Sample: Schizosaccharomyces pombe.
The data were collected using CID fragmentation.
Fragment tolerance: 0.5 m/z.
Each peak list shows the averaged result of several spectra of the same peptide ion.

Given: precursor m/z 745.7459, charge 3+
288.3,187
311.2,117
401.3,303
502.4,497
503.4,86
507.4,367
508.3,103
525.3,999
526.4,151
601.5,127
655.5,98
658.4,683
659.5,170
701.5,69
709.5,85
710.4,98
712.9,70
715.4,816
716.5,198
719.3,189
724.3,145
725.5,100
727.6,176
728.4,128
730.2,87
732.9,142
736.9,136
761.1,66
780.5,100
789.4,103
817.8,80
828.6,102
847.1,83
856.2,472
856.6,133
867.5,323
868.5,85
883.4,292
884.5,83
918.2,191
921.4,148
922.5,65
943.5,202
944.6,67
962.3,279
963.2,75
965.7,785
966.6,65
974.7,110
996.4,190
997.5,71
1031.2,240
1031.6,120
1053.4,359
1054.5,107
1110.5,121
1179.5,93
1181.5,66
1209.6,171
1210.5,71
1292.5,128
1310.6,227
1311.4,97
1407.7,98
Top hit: PNVTIPEAVEEIDIGGVTLLR
Match confidence: 99%
Also possible: none
Modifications: none; Monoisotopic mass: 2234.2158 Da; Explained intensity: 62%; Backbone bonds with an ion: 13 of 20; Protein match: Bifunctional purine biosynthesis protein ade10 (ade10, O74928); Species: Schizosaccharomyces pombe; Order taken from the database: P1-V3, T4-I5, P6-V9
Peak identities:
288.3,187 (y2)
311.2,117 (b3)
401.3,303 (y3)
502.4,497 (y4)
503.4,86 (y4 iso1)
507.4,367 (?)
508.3,103 (?)
525.3,999 (b5)
526.4,151 (b5 iso1)
601.5,127 (y5)
655.5,98 (?)
658.4,683 (y6)
659.5,170 (y6 iso1)
701.5,69 (?)
709.5,85 (?)
710.4,98 (?)
712.9,70 (?)
715.4,816 (y7)
716.5,198 (y7 iso1)
719.3,189 (?)
724.3,145 (?)
725.5,100 (?)
727.6,176 (?)
728.4,128 (?)
730.2,87 (?)
732.9,142 (?)
736.9,136 (?)
761.1,66 (b14^2+)
780.5,100 (b15-H2O^2+)
789.4,103 (b15^2+)
817.8,80 (b16^2+)
828.6,102 (y8)
847.1,83 (y16-H2O^2+)
856.2,472 (y16^2+)
856.6,133 (?)
867.5,323 (b17^2+)
868.5,85 (?)
883.4,292 (?)
884.5,83 (?)
918.2,191 (b18^2+)
921.4,148 (b9)
922.5,65 (b9 iso1)
943.5,202 (y9)
944.6,67 (y9 iso1)
962.3,279 (?)
963.2,75 (?)
965.7,785 (b19-H2O^2+)
966.6,65 (?)
974.7,110 (b19^2+)
996.4,190 (?)
997.5,71 (?)
1031.2,240 (b20^2+)
1031.6,120 (?)
1053.4,359 (?)
1054.5,107 (?)
1110.5,121 (?)
1179.5,93 (b11)
1181.5,66 (?)
1209.6,171 (?)
1210.5,71 (?)
1292.5,128 (?)
1310.6,227 (?)
1311.4,97 (?)
1407.7,98 (b13)